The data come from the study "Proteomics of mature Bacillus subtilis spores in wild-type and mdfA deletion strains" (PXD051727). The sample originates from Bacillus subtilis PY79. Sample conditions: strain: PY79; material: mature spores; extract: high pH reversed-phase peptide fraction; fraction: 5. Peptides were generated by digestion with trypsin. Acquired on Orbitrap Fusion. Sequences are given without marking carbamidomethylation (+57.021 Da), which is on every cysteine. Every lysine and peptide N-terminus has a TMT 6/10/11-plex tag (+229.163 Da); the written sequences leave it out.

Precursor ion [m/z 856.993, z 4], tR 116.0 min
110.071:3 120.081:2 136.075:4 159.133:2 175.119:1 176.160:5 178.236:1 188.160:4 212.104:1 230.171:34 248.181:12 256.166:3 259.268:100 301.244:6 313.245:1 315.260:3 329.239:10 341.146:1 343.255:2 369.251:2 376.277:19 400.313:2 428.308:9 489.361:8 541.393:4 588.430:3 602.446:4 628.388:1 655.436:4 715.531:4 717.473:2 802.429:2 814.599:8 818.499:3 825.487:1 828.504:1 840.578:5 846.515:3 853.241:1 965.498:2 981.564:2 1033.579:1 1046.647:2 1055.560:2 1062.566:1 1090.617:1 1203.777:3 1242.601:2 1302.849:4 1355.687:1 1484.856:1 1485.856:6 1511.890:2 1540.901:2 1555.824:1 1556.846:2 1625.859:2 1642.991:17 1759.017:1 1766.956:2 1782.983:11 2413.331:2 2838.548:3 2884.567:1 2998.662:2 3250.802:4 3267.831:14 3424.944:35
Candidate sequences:
- VVINYYSNKQDPNEVKEEVIK - 99%
PTMs: only the fixed ones
Share of listed intensity explained: 46%
Backbone bonds with an ion: 14 of 20
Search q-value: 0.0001
Protein: Glucose 1-dehydrogenase (gdh, P12310)
Location: 34-54
Species: Bacillus subtilis
Peak identities: 376.277 [y_1], 489.361 [y_2], 588.430 [y_3], 717.473 [y_4], 846.515 [y_5], 1203.777 [y_6], 1302.849 [y_7], 1642.991 [y_10], 2884.567 [y_18], 329.239 [b_1], 428.308 [b_2], 541.393 [b_3], 655.436 [b_4], 818.499 [b_5], 981.564 [b_6], 1782.983 [b_11], 828.504 [y_5-18], 301.244 [a_1], 400.313 [a_2], 3424.944 [precursor], 341.146 [internal QDP], 136.075 [imm(Y)], 230.171 [whole tag]